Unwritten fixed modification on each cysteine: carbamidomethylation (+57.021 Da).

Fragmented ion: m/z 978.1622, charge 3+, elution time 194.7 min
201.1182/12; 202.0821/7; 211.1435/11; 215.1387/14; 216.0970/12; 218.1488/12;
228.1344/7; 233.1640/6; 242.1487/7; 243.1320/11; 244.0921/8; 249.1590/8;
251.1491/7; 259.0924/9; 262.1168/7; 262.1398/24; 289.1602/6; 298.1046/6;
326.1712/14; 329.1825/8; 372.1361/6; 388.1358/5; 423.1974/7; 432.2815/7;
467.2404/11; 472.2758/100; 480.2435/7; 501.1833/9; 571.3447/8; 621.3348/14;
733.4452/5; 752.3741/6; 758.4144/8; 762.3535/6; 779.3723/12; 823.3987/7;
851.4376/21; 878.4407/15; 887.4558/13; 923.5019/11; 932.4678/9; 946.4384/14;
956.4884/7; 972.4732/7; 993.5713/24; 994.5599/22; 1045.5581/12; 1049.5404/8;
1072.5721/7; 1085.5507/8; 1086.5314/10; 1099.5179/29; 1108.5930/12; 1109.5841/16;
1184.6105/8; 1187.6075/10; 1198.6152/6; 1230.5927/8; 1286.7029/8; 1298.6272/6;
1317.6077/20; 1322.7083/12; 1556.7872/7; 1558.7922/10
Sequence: ITNFNSDLADSVVYAHLMEQIVPIDK
Confidence: 90%
Calculated mass: 2931.4688 Da
Mass error: -1.4 ppm
Matched intensity: 25%
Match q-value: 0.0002
Measured neutral mass: 2931.465 Da
What each peak is:
201.1182/12 <?>; 202.0821/7 <?>; 211.1435/11 <?>; 215.1387/14 <b2+>; 216.0970/12 <?>; 218.1488/12 <?>;
228.1344/7 <?>; 233.1640/6 <?>; 242.1487/7 <?>; 243.1320/11 <?>; 244.0921/8 <?>; 249.1590/8 <?>;
251.1491/7 <?>; 259.0924/9 <?>; 262.1168/7 <?>; 262.1398/24 <y2+>; 289.1602/6 <?>; 298.1046/6 <?>;
326.1712/14 <PID internal>; 329.1825/8 <b3+>; 372.1361/6 <?>; 388.1358/5 <?>; 423.1974/7 <?>; 432.2815/7 <?>;
467.2404/11 <?>; 472.2758/100 <y4+>; 480.2435/7 <?>; 501.1833/9 <?>; 571.3447/8 <y5+>; 621.3348/14 <?>;
733.4452/5 <?>; 752.3741/6 <?>; 758.4144/8 <?>; 762.3535/6 <?>; 779.3723/12 <?>; 823.3987/7 <?>;
851.4376/21 <?>; 878.4407/15 <?>; 887.4558/13 <?>; 923.5019/11 <?>; 932.4678/9 <?>; 946.4384/14 <?>;
956.4884/7 <?>; 972.4732/7 <?>; 993.5713/24 <?>; 994.5599/22 <?>; 1045.5581/12 <?>; 1049.5404/8 <?>;
1072.5721/7 <y9+>; 1085.5507/8 <?>; 1086.5314/10 <?>; 1099.5179/29 <?>; 1108.5930/12 <?>; 1109.5841/16 <?>;
1184.6105/8 <?>; 1187.6075/10 <?>; 1198.6152/6 <?>; 1230.5927/8 <?>; 1286.7029/8 <?>; 1298.6272/6 <?>;
1317.6077/20 <?>; 1322.7083/12 <y11+>; 1556.7872/7 <?>; 1558.7922/10 <?>

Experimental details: The sample under study is from Schistosoma mansoni. Conditions of this sample: material: male posterior third (back end); time: adult, 45 days after mouse infection; sex: male. For digestion, trypsin was used.